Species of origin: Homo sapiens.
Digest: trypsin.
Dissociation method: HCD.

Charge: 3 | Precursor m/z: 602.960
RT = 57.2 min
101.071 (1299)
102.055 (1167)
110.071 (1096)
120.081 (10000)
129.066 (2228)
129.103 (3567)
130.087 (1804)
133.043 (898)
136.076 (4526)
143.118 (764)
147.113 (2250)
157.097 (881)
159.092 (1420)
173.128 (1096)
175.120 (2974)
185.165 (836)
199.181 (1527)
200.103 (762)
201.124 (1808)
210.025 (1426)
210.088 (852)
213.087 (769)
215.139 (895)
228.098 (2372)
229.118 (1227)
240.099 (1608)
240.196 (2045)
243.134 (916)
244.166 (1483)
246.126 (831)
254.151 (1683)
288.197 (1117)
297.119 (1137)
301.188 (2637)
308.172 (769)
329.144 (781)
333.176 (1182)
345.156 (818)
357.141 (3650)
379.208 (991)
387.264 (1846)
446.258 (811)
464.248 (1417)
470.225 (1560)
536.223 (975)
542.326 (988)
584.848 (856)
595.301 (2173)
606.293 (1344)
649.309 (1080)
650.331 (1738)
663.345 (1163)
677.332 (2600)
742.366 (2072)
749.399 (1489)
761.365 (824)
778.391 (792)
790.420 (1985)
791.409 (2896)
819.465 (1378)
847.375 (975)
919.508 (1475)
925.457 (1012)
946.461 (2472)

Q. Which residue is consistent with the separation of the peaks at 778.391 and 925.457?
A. The separation is 147.066, consistent with phenylalanine (F) at residue mass 147.068.

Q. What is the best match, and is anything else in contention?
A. [Acetyl]-NAELIDPSFQWYGPK - almost certain, 99%

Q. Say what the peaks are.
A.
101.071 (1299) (immonium Q)
102.055 (1167) (immonium E)
110.071 (1096) (?)
120.081 (10000) (immonium F)
129.066 (2228) (a1)
129.103 (3567) (y1-H2O)
130.087 (1804) (y1-NH3)
133.043 (898) (?)
136.076 (4526) (immonium Y)
143.118 (764) (?)
147.113 (2250) (y1)
157.097 (881) (?)
159.092 (1420) (immonium W)
173.128 (1096) (?)
175.120 (2974) (?)
185.165 (836) (?)
199.181 (1527) (?)
200.103 (762) (a2)
201.124 (1808) (?)
210.025 (1426) (?)
210.088 (852) (b2-H2O)
213.087 (769) (?)
215.139 (895) (?)
228.098 (2372) (b2)
229.118 (1227) (?)
240.099 (1608) (?)
240.196 (2045) (?)
243.134 (916) (?)
244.166 (1483) (y2)
246.126 (831) (?)
254.151 (1683) (?)
288.197 (1117) (?)
297.119 (1137) (?)
301.188 (2637) (y3)
308.172 (769) (?)
329.144 (781) (a3)
333.176 (1182) (?)
345.156 (818) (?)
357.141 (3650) (b3)
379.208 (991) (?)
387.264 (1846) (?)
446.258 (811) (?)
464.248 (1417) (y4)
470.225 (1560) (b4)
536.223 (975) (?)
542.326 (988) (?)
584.848 (856) (?)
595.301 (2173) (?)
606.293 (1344) (?)
649.309 (1080) (?)
650.331 (1738) (y5)
663.345 (1163) (?)
677.332 (2600) (?)
742.366 (2072) (?)
749.399 (1489) (?)
761.365 (824) (y6-NH3)
778.391 (792) (y6)
790.420 (1985) (?)
791.409 (2896) (?)
819.465 (1378) (?)
847.375 (975) (?)
919.508 (1475) (?)
925.457 (1012) (y7)
946.461 (2472) (?)

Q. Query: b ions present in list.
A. b2, b3 and b4.